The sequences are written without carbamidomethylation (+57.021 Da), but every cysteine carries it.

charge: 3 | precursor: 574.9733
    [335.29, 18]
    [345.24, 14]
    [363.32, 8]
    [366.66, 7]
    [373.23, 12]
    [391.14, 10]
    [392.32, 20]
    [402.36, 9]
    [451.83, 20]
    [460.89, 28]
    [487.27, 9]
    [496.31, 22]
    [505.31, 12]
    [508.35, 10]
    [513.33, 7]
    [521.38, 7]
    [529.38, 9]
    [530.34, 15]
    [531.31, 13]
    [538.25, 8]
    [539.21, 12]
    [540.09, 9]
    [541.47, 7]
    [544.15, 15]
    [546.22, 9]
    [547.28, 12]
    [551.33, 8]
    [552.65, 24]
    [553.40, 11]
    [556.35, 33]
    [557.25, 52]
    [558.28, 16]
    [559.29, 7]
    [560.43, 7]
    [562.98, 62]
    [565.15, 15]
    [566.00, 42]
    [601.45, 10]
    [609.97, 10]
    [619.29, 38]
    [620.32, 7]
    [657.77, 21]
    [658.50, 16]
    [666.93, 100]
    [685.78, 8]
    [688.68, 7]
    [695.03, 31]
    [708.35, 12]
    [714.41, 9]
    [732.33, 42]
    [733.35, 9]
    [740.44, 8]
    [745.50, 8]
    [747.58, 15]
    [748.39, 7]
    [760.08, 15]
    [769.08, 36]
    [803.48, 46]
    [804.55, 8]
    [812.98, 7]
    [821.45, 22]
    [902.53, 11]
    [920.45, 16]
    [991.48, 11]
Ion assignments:
335.29  y3
392.32  y4
505.31  y5
619.29  y6
732.33  y7
366.66  y7++
803.48  y8
902.53  y9
508.35  y10++
740.44  y14++
769.08  y15++
391.14  b4
708.35  b7
821.45  b8
920.45  b9
460.89  b9++
991.48  b10
496.31  b10++
695.03  b14++
745.50  b15++
714.41  y7-H2O
373.23  b4-H2O
402.36  y8++ or b8-H2O++
451.83  y9++ or b9-H2O++
487.27  y5-H2O or b10-H2O++
620.32  y6 iso1
733.35  y7 iso1
804.55  y8 iso1
Peptide call: ADGFPGYLVAINLGTSK
ID confidence: near certain
Alternatives: none found
Elemental formula: C79H123N19O24; Calculated monoisotopic mass: 1721.8988 Da; Error: -0.4 ppm; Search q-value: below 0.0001; Neutral mass: 1721.898 Da

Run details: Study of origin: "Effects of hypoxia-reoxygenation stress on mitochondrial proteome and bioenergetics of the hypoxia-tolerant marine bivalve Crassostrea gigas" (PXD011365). The sample comes from Magallana gigas. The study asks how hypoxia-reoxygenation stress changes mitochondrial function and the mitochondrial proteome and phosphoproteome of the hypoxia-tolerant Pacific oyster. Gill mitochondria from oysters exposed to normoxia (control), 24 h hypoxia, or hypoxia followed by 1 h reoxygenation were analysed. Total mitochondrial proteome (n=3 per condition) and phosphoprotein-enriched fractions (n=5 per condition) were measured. Gill mitochondria isolated; total proteins separated by 1D PAGE and in-gel trypsin digested (LTQ Orbitrap Classic), or phosphoproteins enriched with Pro-Q Diamond, short 1D PAGE cleanup, in-gel digestion, StageTips; C18 nanoLC, data-dependent CID MS/MS on LTQ Orbitrap Velos. Conditions of this sample: material: gill mitochondria; extract: phosphoprotein-enriched mitochondrial proteins. Proteolysis: trypsin. Fragments were measured at unit resolution, so match them within 0.5 m/z.